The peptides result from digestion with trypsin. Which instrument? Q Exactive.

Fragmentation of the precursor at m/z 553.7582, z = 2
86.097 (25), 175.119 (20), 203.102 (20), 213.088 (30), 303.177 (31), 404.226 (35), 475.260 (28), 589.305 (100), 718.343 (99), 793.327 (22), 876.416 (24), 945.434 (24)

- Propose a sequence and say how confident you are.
  1. (ac)-TSGTENATGAR (99%)

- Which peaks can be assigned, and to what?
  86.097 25 none
175.119 20 y1
203.102 20 a2
213.088 30 b2-H2O
303.177 31 y3
404.226 35 y4
475.260 28 y5
589.305 100 y6
718.343 99 y7
793.327 22 none
876.416 24 y9
945.434 24 y10-H2O

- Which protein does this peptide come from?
  MoxR-like ATPase (RAM_05800, A0A9R0NS95), residues 2 to 12.

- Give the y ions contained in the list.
  y1, y3, y4, y5, y6, y7 and y9.

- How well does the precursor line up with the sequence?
  From the calculated m/z, 553.7573, an error of +1.7 ppm follows.